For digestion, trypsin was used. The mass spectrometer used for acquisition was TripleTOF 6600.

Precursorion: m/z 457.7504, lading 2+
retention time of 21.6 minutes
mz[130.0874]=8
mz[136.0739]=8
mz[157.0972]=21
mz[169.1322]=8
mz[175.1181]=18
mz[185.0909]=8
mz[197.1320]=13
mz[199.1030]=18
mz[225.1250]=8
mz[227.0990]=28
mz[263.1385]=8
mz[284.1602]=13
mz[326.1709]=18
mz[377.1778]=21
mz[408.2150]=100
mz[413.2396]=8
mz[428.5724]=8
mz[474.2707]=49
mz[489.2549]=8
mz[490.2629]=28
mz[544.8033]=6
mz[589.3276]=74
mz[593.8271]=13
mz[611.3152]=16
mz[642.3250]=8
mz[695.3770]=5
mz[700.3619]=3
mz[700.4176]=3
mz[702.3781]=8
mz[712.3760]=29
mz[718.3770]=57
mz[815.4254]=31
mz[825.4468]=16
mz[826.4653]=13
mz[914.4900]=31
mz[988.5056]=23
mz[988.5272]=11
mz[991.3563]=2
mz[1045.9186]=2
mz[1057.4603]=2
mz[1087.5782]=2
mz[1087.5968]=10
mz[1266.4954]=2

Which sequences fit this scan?
VPEVLSDR 0.99

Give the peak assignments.
169.13 a(2)+
175.12 y(1)+
197.13 b(2)+
326.17 b(3)+
377.18 y(3)+
408.22 y(7)++
490.26 y(4)+
589.33 y(5)+
700.36 y(6)-H2O+
718.38 y(6)+
815.43 y(7)+
914.49 precursor+
Further peaks fit a co-eluting peptide: SPVVYITHPTTR (3+, m/z 457.59): b(2)+ 185.09, b(3)+ 284.16, y(4)+ 474.27, y(6)+ 712.38, y(8)+ 988.53